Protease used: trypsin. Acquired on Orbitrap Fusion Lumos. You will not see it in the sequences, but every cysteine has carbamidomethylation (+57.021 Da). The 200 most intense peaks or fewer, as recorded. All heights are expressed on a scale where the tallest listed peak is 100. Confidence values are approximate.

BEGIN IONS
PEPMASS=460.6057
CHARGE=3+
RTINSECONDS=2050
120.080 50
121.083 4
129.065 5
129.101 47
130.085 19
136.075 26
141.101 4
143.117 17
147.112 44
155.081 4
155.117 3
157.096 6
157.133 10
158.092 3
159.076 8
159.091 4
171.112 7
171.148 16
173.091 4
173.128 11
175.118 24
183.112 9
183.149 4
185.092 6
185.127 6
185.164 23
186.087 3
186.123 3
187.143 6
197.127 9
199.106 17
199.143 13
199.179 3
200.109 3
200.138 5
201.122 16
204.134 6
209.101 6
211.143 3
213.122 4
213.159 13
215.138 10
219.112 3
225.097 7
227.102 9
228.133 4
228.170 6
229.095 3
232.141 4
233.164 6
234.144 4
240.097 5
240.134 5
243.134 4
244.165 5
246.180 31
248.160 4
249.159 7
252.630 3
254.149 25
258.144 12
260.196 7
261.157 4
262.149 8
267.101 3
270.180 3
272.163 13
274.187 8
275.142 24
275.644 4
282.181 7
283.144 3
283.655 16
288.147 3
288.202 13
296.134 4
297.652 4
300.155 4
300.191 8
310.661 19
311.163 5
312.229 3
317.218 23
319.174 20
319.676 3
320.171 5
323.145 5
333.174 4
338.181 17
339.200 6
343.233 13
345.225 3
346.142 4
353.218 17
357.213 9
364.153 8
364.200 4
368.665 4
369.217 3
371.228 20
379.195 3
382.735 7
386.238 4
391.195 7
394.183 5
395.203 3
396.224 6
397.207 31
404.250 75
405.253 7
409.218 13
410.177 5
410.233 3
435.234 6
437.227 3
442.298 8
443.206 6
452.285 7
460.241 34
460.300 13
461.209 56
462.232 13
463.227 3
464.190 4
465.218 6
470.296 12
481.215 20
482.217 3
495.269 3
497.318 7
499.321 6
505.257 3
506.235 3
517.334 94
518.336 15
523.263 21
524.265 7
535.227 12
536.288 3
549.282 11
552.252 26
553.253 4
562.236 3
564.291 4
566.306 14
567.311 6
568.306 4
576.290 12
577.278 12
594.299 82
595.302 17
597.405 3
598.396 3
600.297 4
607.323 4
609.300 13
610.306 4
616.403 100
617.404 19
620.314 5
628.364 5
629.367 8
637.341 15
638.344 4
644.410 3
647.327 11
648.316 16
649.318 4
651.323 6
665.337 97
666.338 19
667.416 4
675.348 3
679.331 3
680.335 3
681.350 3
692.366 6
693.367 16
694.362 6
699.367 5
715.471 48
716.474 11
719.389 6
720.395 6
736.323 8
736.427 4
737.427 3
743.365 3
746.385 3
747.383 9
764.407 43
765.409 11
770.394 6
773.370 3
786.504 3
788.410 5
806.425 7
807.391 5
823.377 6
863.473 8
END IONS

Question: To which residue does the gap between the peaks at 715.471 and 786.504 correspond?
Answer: Here the gap is 71.033, a match for alanine (A) with its residue mass of 71.037.

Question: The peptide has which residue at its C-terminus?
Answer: Residue: lysine (K).

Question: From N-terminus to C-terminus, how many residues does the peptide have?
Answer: 14 residues.

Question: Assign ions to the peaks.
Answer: 147.112 is y1; 246.180 is y2; 317.218 is y3; 404.250 is y4; 517.334 is y5; 616.403 is y6; 715.471 is y7; 786.504 is y8; 201.122 is b2; 338.181 is b3; 409.218 is b4; 523.263 is b5; 594.299 is b6; 297.652 is b6²⁺; 665.337 is b7; 333.174 is b7²⁺; 764.407 is b8; 863.473 is b9; 129.101 is y1-H2O; 130.085 is y1-NH3; 228.170 is y2-H2O; 300.191 is y3-NH3; 386.238 is y4-H2O; 499.321 is y5-H2O; 598.396 is y6-H2O; 183.112 is b2-H2O; 320.171 is b3-H2O; 506.235 is b5-NH3; 576.290 is b6-H2O; 577.278 is b6-NH3; 647.327 is b7-H2O; 648.316 is b7-NH3; 747.383 is b8-NH3; 173.128 is a2; 495.269 is a5; 566.306 is a6; 637.341 is a7; 143.117 is int AV-CO; 158.092 is int AN-CO; 159.076 is int SA; 171.112 is int AV; 171.148 is int VV-CO; 185.164 is int VL-CO; 186.087 is int AN; 199.143 is int VV; 209.101 is int HA; 213.159 is int VL; 225.097 is int SH; 240.134 is int SAV-H2O; 254.149 is int LSA-H2O; 258.144 is int SAV; 270.180 is int AVV; 272.163 is int LSA; 296.134 is int SHA; 312.229 is int VVL; 323.145 is int HAN; 371.228 is int VLSA; 394.183 is int HANA; 410.177 is int SHAN; 405.253 is y4 isotope; 518.336 is y5 isotope; 524.265 is b5 isotope; 567.311 is a6 isotope; 595.302 is b6 isotope; 617.404 is y6 isotope; 638.344 is a7 isotope; 649.318 is b7-NH3 isotope; 666.338 is b7 isotope; 716.474 is y7 isotope; 765.409 is b8 isotope

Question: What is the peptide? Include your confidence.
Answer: LSHANAAVVLSAVK
Estimated confidence: 99%
Runners-up: none found
Probably mixed in: NLKEDVAFAESR/3 at m/z 460.24, with 175.118 is y1; 228.133 is b2; 262.149 is y2; 391.195 is y3; 462.232 is y4; 600.297 is b5; 609.300 is y5; 680.335 is y6; 699.367 is b6